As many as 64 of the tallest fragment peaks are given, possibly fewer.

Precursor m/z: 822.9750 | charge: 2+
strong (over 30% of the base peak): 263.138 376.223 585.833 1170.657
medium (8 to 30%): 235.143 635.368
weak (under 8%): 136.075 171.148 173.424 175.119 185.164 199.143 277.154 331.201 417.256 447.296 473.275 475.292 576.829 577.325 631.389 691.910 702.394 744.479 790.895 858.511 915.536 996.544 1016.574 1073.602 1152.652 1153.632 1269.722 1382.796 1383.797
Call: VYLVPGTGNITINKR (99%)
Chemical formula: C74H125N21O21 | Precursor mass error: -0.3 ppm | Bonds covered: 11 of 14 | Protein match: Small ribosomal subunit protein uS9 (rpsI, C0CVE1) | Neutral mass: 1643.935 Da
Annotated peaks: y1 (175.119); y3 (417.256); y5 (631.389); y6 (744.479); y7 (858.511); y8 (915.536); y9 (1016.574); y10 (1073.602); y11 (1170.657); y11 2+ (585.833); y12 (1269.722); y12 2+ (635.368); y13 (1382.796); y13 2+ (691.910); b2 (263.138); b3 (376.223); b4 (475.292); y11-H2O (1152.652); y11-NH3 (1153.632); y11-H2O 2+ (576.829); y11-NH3 2+ (577.325); b10-H2O (996.544); a2 (235.143); a4 (447.296); int YL (277.154); int YLVP (473.275); immonium Y (136.075); y13 isotope (1383.797)

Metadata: Experimental condition: material: cell lysate; treatment: vehicle (DMSO); time: 4 h. Digestion of the proteins employed trypsin. These spectra were measured on Orbitrap Fusion.